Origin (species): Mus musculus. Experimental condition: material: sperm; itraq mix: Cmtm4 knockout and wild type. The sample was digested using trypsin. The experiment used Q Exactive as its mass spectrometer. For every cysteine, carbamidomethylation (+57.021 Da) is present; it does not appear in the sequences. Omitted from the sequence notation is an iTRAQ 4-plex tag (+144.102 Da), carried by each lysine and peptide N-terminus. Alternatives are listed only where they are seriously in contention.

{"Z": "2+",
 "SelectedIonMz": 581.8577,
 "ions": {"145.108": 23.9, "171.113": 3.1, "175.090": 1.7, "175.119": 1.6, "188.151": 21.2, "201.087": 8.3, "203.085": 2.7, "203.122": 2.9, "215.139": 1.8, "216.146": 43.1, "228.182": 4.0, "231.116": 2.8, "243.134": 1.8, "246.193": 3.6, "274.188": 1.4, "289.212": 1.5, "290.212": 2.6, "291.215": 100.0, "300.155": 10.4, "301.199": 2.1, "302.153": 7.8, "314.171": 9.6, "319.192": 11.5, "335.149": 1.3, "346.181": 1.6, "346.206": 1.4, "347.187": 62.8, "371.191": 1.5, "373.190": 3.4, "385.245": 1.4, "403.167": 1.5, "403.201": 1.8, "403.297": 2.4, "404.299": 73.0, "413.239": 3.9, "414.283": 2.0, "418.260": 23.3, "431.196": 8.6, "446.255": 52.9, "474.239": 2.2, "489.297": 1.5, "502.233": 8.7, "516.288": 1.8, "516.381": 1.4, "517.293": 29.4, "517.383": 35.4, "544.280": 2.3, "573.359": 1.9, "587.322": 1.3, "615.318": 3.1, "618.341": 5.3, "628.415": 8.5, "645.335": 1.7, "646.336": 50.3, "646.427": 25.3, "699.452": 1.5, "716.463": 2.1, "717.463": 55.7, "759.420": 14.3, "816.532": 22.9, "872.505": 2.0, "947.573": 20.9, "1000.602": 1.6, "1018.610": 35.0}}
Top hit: AMVAEIIK
Certainty: almost certain
Other candidates: none close
Calculated mass: 1161.7035 Da
Precursor mass error: -2.3 ppm
Matched intensity: 88%
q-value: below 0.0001
Species: Mus musculus
Neutral mass: 1161.701 Da
Order not shown by the fragments: none
Marked peaks: 145.108 intact tag, 171.113 VA internal, 188.151 a(1), 201.087 AE internal, 203.122 MV-CO internal, 215.139 EI-CO internal, 216.146 b(1), 231.116 MV internal, 243.134 EI internal, 274.188 y(1)-NH3, 291.215 y(1), 300.155 VAE internal, 302.153 MVA internal, 314.171 AEI internal, 319.192 a(2), 347.187 b(2), 404.299 y(2), 413.239 VAEI internal, 418.260 a(3), 431.196 MVAE internal, 446.255 b(3), 489.297 a(4), 517.293 b(4), 517.383 y(3), 618.341 a(5), 628.415 y(4)-H2O, 646.336 b(5), 646.427 y(4), 699.452 y(5)-H2O, 717.463 y(5), 759.420 b(6), 816.532 y(6), 872.505 b(7), 947.573 y(7)